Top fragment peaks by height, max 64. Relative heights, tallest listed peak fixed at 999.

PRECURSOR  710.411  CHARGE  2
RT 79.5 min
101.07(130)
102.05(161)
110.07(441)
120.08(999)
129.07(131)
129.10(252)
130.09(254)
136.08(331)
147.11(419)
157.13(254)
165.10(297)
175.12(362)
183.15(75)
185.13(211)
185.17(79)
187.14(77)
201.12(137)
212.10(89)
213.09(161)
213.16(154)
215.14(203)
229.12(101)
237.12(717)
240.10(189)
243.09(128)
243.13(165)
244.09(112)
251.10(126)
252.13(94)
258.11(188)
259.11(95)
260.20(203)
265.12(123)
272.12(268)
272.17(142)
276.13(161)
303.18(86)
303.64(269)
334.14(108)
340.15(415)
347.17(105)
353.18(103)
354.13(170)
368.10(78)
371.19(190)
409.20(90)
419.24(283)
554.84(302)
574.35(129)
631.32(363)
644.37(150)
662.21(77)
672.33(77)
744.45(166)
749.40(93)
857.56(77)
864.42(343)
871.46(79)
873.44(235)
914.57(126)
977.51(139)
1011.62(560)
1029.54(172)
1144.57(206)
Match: [-17.0265]-QSLPPGIQVKELK, probability 0.99
Mods: cyclisation to pyroglutamate on the N-terminus | Monoisotopic mass: 1418.8133 Da | Explained intensity: 21% | From protein: Large ribosomal subunit protein eL38 (rpl-38, O17570) | Organism: Caenorhabditis elegans | Order taken from the database: Q1-L3, Q8-E11
Fragment matches:
147.11: y1
260.20: y2
744.45: y6
857.56: y7
914.57: y8
1011.62: y9
554.84: y10++
409.20: b4
129.10: y1-H2O
130.09: y1-NH3
101.07: immonium Q
102.05: immonium E

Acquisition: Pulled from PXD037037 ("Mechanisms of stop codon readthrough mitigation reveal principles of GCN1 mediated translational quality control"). Species listed for the study: Caenorhabditis elegans and Homo sapiens. Digest: trypsin. Mass spectrometer: Q Exactive HF. Fragmentation method: HCD.